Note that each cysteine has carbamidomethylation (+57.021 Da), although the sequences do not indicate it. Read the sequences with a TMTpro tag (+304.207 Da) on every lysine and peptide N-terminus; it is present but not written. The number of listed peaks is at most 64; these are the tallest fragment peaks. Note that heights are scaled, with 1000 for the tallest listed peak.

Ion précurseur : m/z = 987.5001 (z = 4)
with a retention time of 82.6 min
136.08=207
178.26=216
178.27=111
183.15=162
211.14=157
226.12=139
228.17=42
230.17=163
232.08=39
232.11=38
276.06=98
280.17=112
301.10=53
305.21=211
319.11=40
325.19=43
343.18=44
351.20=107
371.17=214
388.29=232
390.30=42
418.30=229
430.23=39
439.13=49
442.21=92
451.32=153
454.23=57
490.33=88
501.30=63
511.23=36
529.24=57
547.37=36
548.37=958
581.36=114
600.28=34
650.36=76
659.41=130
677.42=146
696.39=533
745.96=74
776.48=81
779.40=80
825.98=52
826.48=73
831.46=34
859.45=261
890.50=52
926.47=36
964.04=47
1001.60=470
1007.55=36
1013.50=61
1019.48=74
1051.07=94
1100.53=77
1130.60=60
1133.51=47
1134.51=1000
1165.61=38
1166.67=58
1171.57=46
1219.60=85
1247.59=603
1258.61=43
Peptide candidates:
#1 LYDYCDIPLCASASSFECGKPQVEPK | confident, 99%
Modified residues: only the fixed ones
Molecular formula: C156[13C]21H275N35[15N]6O53S3
Intensity explained: 82%
Backbone bonds with an ion: 19 of 25
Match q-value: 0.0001
Protein match: Plasminogen (Plg, P20918)
Protein's organism: Mus musculus
Fragment ions:
* 136.08 = immonium Y
* 183.15 = int IP-28
* 211.14 = int IP
* 226.12 = int PQ
* 232.08 = int CA
* 276.06 = int CD
* 301.10 = int CAS-18
* 305.21 = tag ion
* 319.11 = int CAS
* 325.19 = int PQV
* 371.17 = int PLC
* 390.30 = a1
* 418.30 = b1
* 439.13 = int DYC
* 442.21 = int PLCA
* 451.32 = y1
* 454.23 = int PQVE
* 490.33 = int GK
* 501.30 = y6(2+)
* 529.24 = int PLCAS
* 548.37 = y2
* 581.36 = b2
* 600.28 = int PLCASA
* 650.36 = int CGK
* 659.41 = y3-18
* 677.42 = y3
* 696.39 = b3
* 745.96 = y8(2+)
* 776.48 = y4
* 779.40 = int ECGK
* 825.98 = y9(2+)
* 826.48 = y9(2+) isotope
* 831.46 = a4
* 859.45 = b4
* 890.50 = y10(2+)
* 964.04 = y11(2+)
* 1001.60 = y6
* 1007.55 = y12(2+)
* 1019.48 = b5
* 1051.07 = y13(2+)
* 1134.51 = b6
* 1165.61 = y16(2+)
* 1219.60 = a7
* 1247.59 = b7

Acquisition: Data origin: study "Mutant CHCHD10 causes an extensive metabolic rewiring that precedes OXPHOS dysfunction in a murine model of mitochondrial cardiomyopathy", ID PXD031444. Derived from Mus musculus. The sample: material: heart. Protease for the digest: trypsin. Mass spectrometer Orbitrap Fusion Lumos, fragmentation HCD.